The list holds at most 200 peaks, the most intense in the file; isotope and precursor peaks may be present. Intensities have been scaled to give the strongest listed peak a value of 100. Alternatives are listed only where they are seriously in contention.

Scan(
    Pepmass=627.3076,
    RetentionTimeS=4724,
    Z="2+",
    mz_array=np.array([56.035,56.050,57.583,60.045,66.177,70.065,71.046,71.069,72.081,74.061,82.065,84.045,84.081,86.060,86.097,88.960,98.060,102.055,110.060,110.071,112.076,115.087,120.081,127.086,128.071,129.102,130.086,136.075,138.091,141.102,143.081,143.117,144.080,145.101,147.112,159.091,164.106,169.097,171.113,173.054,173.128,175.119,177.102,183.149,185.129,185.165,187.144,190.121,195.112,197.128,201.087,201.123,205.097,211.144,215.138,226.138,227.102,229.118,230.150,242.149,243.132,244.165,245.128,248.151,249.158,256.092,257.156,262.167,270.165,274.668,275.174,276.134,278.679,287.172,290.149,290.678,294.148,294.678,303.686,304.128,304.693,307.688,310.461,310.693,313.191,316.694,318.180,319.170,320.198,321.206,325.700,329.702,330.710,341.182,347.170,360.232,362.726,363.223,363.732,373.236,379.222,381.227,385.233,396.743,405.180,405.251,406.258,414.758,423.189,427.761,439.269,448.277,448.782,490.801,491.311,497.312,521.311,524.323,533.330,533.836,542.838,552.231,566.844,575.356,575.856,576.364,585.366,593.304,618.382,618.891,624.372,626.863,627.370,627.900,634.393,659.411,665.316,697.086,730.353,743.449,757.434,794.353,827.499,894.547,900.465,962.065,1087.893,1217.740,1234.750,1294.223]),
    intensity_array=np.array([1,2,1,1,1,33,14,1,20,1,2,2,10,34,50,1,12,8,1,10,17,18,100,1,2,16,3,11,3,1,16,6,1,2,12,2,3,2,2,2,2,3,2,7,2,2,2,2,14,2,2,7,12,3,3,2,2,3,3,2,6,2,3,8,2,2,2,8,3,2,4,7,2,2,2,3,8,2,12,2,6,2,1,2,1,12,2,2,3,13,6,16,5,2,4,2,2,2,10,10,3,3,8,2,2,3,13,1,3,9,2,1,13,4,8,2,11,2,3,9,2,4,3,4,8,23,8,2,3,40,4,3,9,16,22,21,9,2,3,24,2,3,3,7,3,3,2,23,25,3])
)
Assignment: AAFGLELEEM(ox)K (confidence 99%)
Modified residues: oxidation on M10
Calculated monoisotopic mass: 1252.6009 Da
Error: -0.2 ppm
Explained intensity: 26%
From protein: Retrotransposon-like protein 1 (RTL1, A6NKG5)
Location: 688-698
Protein's organism: Homo sapiens
Residues the ladder does not order: none
Peak identities:
84.045	E-H2O immonium
84.081	K-NH3 immonium
86.097	L/I immonium
102.055	E immonium
115.087	a2
120.081	F immonium
129.102	y1-H2O
130.086	y1-NH3
143.081	b2
147.112	y1
230.150	y2-CH4SO
276.134	y2-H2O
290.149	b3
294.148	y2
318.180	int(FGL)
347.170	b4
405.180	y3-H2O
423.189	y3
552.231	y4
665.316	y5
794.353	y6
900.465	y8-CH4SO

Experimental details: The analysed material came from Homo sapiens. Conditions of this sample: strain: SH-SY5Y; material: cell lysate tryptic digest (pooled, untreated cells); treatment: tyrosinase conversion; dose: tyrosinase:peptide 2:1. The peptides result from digestion with trypsin. Data were collected on Q Exactive.